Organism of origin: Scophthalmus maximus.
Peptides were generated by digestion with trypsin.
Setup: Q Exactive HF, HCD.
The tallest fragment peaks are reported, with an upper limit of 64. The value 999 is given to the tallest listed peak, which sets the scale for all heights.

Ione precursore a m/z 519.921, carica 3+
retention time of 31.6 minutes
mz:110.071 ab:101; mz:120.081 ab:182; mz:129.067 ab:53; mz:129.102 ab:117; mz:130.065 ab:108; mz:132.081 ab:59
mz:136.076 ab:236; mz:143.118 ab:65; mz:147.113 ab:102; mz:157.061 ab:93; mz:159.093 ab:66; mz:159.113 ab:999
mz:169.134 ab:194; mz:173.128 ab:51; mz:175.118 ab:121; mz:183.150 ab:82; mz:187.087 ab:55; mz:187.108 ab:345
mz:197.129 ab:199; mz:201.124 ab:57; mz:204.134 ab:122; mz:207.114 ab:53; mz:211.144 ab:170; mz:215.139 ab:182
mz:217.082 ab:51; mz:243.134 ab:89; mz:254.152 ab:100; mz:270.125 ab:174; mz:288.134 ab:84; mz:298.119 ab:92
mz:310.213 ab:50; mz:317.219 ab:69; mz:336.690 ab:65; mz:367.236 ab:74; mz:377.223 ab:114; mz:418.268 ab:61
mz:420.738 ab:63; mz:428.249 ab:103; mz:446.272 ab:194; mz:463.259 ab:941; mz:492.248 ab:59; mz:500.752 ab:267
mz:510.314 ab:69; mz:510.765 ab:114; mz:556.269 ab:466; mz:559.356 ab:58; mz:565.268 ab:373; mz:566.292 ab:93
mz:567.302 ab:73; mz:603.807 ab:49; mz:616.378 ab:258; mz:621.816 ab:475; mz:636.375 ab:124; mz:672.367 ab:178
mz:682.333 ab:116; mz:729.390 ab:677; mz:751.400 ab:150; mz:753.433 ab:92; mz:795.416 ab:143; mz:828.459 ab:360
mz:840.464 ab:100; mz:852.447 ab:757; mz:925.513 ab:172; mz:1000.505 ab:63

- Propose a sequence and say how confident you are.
  EWIEC(cam)SHGIGLTR
Conf.: 99%

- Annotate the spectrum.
  110.071 imm. H; 159.093 imm. W; 175.118 y1; 288.134 a2; 298.119 b2-H2O; 377.223 y7(2+); 420.738 y8(2+); 446.272 y4; 500.752 y9(2+); 556.269 y10-H2O(2+); 559.356 y5; 565.268 y10(2+); 616.378 y6; 621.816 y11(2+); 753.433 y7; 840.464 y8; 1000.505 y9
Probable co-eluting peptide: IPVGPETLGR (2+, m/z 519.80): 211.144 b2; 310.213 b3; 367.236 b4; 672.367 y6; 729.390 y7; 828.459 y8; 925.513 y9